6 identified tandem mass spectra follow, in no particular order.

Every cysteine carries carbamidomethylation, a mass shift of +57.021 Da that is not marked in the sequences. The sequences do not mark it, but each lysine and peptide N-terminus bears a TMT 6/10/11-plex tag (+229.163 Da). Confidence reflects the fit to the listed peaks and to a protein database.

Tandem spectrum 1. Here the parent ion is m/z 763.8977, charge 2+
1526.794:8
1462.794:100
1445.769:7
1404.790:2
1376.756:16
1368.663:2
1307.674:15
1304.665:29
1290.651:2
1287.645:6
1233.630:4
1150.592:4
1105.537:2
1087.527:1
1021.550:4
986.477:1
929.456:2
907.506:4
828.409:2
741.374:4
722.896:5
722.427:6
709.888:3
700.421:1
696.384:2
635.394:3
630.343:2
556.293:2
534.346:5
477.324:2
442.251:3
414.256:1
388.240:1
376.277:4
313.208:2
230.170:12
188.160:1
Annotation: 376.28 is y(1) | 477.32 is y(2) | 534.35 is y(3) | 635.39 is y(4) | 722.43 is y(5) | 907.51 is y(7) | 1021.55 is y(8) | 1150.59 is y(9) | 442.25 is b(2)-CH4SO | 556.29 is b(3)-CH4SO | 741.37 is b(5)-CH4SO | 828.41 is b(6)-CH4SO | 929.46 is b(7)-CH4SO | 986.48 is b(8)-CH4SO | 1087.53 is b(9)-CH4SO | 1526.79 is prec | 230.17 is cleaved tag
Call: M(ox)ENGQSTGTK (very likely)
Explained intensity: 25% | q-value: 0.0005 | Order taken from the database: G4-Q5

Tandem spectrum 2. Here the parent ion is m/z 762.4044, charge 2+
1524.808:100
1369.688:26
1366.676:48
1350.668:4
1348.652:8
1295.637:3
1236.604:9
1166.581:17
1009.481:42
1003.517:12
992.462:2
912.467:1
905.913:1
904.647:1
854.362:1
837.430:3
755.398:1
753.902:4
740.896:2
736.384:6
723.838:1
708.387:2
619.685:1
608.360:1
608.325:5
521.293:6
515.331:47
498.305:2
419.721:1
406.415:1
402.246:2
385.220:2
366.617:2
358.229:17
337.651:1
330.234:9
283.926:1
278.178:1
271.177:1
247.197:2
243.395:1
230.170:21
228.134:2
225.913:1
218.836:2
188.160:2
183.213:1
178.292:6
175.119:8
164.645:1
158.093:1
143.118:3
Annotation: 175.12 is y(1) | 402.25 is y(4) | 515.33 is y(5) | 1003.52 is y(10) | 1166.58 is y(11) | 358.23 is b(1) | 521.29 is b(2) | 608.33 is b(3) | 736.38 is b(4) | 837.43 is b(5) | 1009.48 is b(7) | 1236.60 is b(10) | 158.09 is y(1)-NH3 | 271.18 is y(2)-NH3 | 385.22 is y(4)-NH3 | 498.31 is y(5)-NH3 | 992.46 is b(7)-NH3 | 330.23 is a(1) | 708.39 is a(4) | 228.13 is int. LGG | 230.17 is cleaved tag
Call: QYSQTGDLGGLR (near certain)
Explained intensity: 48% | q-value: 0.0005 | Order taken from the database: G6-D7

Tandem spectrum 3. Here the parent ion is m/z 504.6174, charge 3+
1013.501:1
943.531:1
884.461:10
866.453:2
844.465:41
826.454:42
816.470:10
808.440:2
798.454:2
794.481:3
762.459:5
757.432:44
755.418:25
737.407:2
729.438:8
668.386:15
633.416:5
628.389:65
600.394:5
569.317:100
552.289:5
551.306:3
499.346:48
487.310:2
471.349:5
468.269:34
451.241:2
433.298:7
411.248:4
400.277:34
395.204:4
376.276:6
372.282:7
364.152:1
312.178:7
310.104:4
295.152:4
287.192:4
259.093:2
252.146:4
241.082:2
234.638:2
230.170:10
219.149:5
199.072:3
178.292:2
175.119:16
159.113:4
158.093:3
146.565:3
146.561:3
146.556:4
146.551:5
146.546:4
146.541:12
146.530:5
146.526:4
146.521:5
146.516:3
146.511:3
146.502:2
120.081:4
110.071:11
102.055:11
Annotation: 175.12 is y(1) | 312.18 is y(2) | 411.25 is y(3) | 468.27 is y(4) | 234.64 is y(4)++ | 569.32 is y(5) | 668.39 is y(6) | 755.42 is y(7) | 884.46 is y(8) | 1013.50 is y(9) | 287.19 is b(1) | 400.28 is b(2) | 499.35 is b(3) | 628.39 is b(4) | 757.43 is b(5) | 844.47 is b(6) | 943.53 is b(7) | 158.09 is y(1)-NH3 | 295.15 is y(2)-NH3 | 451.24 is y(4)-NH3 | 551.31 is y(5)-H2O | 552.29 is y(5)-NH3 | 737.41 is y(7)-H2O | 866.45 is y(8)-H2O | 826.45 is b(6)-H2O | 372.28 is a(2) | 471.35 is a(3) | 600.39 is a(4) | 729.44 is a(5) | 816.47 is a(6) | 241.08 is int. EE-H2O | 259.09 is int. EE | 395.20 is int. TGVH | 102.06 is Imm-E | 110.07 is Imm-H | 230.17 is cleaved tag
Call: GIVEESVTGVHR (near certain)
Explained intensity: 84% | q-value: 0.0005 | Order taken from the database: none

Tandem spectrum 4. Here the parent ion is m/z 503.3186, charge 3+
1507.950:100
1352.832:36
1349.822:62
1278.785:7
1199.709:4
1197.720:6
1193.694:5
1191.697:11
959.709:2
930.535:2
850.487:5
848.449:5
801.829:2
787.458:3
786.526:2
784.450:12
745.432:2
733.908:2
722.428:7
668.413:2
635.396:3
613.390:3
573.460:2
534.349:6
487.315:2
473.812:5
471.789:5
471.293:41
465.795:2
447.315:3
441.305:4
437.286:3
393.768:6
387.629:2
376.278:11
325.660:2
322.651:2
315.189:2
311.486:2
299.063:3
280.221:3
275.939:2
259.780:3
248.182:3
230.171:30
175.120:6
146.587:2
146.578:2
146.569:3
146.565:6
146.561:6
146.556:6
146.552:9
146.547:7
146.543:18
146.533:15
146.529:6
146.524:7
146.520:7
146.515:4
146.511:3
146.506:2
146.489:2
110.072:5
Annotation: 376.28 is y(1) | 447.32 is y(2) | 534.35 is y(3) | 635.40 is y(4) | 722.43 is y(5) | 850.49 is y(6) | 786.53 is b(3) | 393.77 is b(3)++ | 437.29 is b(4)++ | 1507.95 is prec | 230.17 is cleaved tag
Call: KAQSTSAK (very likely)
Explained intensity: 32% | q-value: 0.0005 | Order taken from the database: K1-A2

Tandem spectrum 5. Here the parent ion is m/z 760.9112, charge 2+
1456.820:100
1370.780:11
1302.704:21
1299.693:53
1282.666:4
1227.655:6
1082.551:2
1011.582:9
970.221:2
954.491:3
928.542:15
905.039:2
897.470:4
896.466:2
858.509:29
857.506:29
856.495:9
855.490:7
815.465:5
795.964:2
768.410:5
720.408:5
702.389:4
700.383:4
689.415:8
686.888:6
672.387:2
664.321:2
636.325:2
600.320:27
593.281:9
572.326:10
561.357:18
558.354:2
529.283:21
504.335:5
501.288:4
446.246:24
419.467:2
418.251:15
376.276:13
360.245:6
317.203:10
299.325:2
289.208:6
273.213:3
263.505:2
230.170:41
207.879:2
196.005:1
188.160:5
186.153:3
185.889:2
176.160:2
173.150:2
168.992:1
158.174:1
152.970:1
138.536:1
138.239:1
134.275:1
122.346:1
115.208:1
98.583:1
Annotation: 376.28 is y(1) | 504.34 is y(2) | 561.36 is y(3) | 689.42 is y(4) | 857.51 is y(6) | 928.54 is y(7) | 317.20 is b(1) | 446.25 is b(2) | 593.28 is b(3) | 664.32 is b(4) | 672.39 is y(4)-NH3 | 1011.58 is y(8)-CH4SO | 529.28 is b(3)-CH4SO | 600.32 is b(4)-CH4SO | 768.41 is b(6)-CH4SO | 896.47 is b(7)-CH4SO | 289.21 is a(1) | 418.25 is a(2) | 636.33 is a(4) | 230.17 is cleaved tag | 858.51 is y(6) isotope
Call: SEM(ox)APAQGQK (near certain)
Explained intensity: 49% | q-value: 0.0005 | Order taken from the database: P5-A6

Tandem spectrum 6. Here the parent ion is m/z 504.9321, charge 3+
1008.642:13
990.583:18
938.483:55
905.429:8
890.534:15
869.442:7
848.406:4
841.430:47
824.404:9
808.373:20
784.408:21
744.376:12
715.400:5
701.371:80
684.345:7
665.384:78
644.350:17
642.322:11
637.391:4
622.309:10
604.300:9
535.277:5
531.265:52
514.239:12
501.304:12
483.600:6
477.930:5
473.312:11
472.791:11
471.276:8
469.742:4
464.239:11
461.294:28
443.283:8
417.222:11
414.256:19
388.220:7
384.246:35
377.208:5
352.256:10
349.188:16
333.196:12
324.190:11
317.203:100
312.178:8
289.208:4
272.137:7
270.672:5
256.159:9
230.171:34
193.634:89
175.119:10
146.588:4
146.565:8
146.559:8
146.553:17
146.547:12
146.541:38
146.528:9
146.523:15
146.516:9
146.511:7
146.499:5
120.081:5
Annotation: 175.12 is y(1) | 417.22 is y(3) | 531.27 is y(4) | 644.35 is y(5) | 701.37 is y(6) | 848.41 is y(7) | 905.43 is y(8) | 317.20 is b(1) | 414.26 is b(2) | 665.38 is b(5) | 869.44 is b(7) | 272.14 is y(2)-NH3 | 514.24 is y(4)-NH3 | 684.35 is y(6)-NH3 | 784.41 is y(7)-CH4SO | 841.43 is y(8)-CH4SO | 938.48 is y(9)-CH4SO | 289.21 is a(1) | 637.39 is a(5) | 483.60 is prec-CH4SO+++ | 349.19 is int. PPPG | 230.17 is cleaved tag
Call: SPPPGM(ox)GLNQNR (near certain)
Explained intensity: 52% | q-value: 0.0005 | Order taken from the database: Q10-N11

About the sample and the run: The sample derives from Mus musculus. Sample conditions: strain: C57BL/6J background; material: liver; tmt channels: wild type and ob/ob mouse livers. The protease here was trypsin. Measured on Orbitrap Fusion Lumos. Multiply charged fragments may be listed at their singly charged m/z, since the data were charge-deconvoluted.